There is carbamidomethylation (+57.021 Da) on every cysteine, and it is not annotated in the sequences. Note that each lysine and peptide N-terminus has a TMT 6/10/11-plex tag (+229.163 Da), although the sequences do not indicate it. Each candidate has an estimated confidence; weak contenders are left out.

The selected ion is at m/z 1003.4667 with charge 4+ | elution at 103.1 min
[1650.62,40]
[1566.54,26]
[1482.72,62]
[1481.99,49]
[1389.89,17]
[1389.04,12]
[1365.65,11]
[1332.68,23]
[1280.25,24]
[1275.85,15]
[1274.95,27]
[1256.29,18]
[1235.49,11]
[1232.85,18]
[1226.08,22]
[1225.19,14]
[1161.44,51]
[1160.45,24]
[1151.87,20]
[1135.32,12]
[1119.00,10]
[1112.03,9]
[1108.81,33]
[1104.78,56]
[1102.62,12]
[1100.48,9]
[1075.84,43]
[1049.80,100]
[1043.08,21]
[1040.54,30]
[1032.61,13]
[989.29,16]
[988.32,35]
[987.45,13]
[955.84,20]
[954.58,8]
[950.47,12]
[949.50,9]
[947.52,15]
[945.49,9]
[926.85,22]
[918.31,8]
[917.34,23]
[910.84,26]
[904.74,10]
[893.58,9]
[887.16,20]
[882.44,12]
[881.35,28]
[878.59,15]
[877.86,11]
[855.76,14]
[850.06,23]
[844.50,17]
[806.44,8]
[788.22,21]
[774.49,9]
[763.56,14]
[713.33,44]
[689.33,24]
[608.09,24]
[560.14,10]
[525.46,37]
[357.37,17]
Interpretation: APEGDDFLSLHAES[Phospho]DGEGALQVDLGEPAPAPPAADSR
Certainty: 0.85
Alternatives: something unlisted (prob. 0.15)
PTMs: phosphorylation on S14 | Elemental formula: C166[13C]4H262N44[15N]O65P | Calculated monoisotopic mass: 4009.8422 Da | Error: -1.1 ppm | Protein match: Splicing factor, arginine/serine-rich 19 (SCAF1, Q9H7N4) | Protein positions: 440-476 | Observed mass: 4009.838 Da | Stretches of unproven order: A1-A12, S14-D15, G16-E17, G18-A19, L20-Q21, D23-L24, G25-E26, P27-A28, P29-A30, P31-R37
Identified fragments:
357.37 y7++
525.46 y11++
713.33 y7
806.44 b13++
881.35 y9
882.44 y9 M+1
926.85 b16-H3PO4++
947.52 b15++
1040.54 b17++
1049.80 y11
1104.78 b19++
1112.03 b20-H3PO4++
1151.87 y24-H3PO4++ or b20-H2O++
1161.44 b9 or b20++
1225.19 b21++
1235.49 y13
1274.95 b22++
1389.04 b24++
1481.99 b26++
1482.72 b12

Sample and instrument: Source organism: Homo sapiens. Conditions of this sample: strain: HEK293T; material: cells; extract: phosphopeptide enrichment (Fe-NTA); fraction: 5. The proteins underwent trypsin digestion. Acquisition details: instrument Orbitrap Fusion Lumos, fragmentation CID. Fragment masses are of low resolution, good to about 0.5 m/z.